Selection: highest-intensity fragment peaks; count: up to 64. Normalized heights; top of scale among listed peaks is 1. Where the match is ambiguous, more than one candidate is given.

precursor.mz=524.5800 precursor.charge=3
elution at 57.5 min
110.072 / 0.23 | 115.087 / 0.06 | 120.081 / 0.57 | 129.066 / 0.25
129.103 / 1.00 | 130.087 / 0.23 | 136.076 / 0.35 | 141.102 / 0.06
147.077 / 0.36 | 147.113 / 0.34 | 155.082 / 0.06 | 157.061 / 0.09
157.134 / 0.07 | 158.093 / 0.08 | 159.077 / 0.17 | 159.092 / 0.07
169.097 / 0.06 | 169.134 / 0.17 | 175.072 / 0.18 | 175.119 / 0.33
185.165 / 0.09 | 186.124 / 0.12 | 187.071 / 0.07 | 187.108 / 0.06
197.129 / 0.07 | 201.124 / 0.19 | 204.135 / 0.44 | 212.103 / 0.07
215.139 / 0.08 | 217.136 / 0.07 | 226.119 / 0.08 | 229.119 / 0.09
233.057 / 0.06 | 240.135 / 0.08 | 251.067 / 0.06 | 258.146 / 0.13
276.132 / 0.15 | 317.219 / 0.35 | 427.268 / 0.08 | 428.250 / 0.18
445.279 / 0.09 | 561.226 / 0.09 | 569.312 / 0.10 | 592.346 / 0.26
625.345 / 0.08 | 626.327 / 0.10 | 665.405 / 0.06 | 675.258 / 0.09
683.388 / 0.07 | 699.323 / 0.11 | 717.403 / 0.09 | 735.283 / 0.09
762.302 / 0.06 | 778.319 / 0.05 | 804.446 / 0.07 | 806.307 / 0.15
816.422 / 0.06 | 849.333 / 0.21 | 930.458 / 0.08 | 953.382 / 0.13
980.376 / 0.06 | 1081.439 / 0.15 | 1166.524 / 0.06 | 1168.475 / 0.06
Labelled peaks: Imm-F (120.08); y_1-H2O (129.10); y_1-NH3 (130.09); a_2 (147.08); y_1 (147.11); b_2-H2O (157.06); b_2 (175.07); y_2-H2O (186.12); y_2-NH3 (187.11); y_2 (204.14); y_3 (317.22); y_4-H2O (427.27); y_4-NH3 (428.25); y_4 (445.28); y_5 (592.35); y_12++ (699.32); b_8 (849.33); b_9 (980.38)
Call: SSSSRDDNMFQIGK, probability 90%
Modified residues: none; Precursor mass error: +8.6 ppm; Bond coverage: 7 of 13; Protein: Activated RNA polymerase II transcriptional coactivator p15 (SUB1, P53999); Position in protein: 55-68; Stretches of unproven order: S3-N8

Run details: The biological material was derived from Homo sapiens. Fragmentation = HCD.